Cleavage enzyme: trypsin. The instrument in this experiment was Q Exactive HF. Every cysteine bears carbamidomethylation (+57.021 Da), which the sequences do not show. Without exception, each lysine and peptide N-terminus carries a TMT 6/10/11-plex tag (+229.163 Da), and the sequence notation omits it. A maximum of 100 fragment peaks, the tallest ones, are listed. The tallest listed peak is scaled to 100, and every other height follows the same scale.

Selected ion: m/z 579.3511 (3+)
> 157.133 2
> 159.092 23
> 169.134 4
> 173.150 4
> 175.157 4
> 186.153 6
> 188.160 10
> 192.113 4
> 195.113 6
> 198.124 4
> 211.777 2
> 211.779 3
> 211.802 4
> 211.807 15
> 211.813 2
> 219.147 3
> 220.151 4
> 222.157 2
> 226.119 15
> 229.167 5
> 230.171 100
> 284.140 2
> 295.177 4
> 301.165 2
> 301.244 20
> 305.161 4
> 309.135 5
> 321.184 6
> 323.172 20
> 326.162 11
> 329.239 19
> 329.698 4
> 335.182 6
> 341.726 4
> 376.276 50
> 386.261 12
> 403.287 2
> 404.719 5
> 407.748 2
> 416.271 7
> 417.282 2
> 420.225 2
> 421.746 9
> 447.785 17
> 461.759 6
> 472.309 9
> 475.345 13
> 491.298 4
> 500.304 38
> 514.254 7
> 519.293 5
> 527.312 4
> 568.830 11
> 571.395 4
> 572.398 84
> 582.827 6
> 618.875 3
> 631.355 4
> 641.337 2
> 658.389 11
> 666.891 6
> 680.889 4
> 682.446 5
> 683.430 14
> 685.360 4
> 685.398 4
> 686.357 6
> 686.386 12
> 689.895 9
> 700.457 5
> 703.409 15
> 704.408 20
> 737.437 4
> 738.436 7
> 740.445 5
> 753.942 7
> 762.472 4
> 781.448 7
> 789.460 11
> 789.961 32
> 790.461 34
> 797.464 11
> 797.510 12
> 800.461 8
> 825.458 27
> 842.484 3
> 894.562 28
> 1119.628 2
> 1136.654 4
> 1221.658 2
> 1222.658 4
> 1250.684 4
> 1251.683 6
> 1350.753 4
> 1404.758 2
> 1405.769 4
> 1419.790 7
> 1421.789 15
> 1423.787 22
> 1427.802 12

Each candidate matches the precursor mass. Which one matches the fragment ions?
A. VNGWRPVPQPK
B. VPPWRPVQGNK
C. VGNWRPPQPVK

Option C, VGNWRPPQPVK.

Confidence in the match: firm
Ion assignments:
- 230.171: cleaved tag
- 572.398: y3
- 376.276: y1
- 500.304: b3
- 894.562: y6
- 825.458: b5-NH3
- 159.092: imm(W)
- 323.172: int. PPQ
- 704.408: y10++
- 301.244: a1
- 329.239: b1
- 447.785: y6++
- 226.119: int. PQ
- 683.430: y4-NH3
- 475.345: y2
- 686.386: b4
- 797.510: y5
- 386.261: b2
- 658.389: a4
- 472.309: a3
- 421.746: b5++
- 514.254: int. GNWR
- 582.827: b8++
- 461.759: b6-NH3++
- 195.113: int. PP
- 682.446: y4-H2O
- 519.293: int. PPQPV
- 700.457: y4
- 680.889: b10++
- 631.355: b9++
- 198.124: int. PQ-CO
- 618.875: y8++
- 842.484: b5
- 420.225: int. PPQP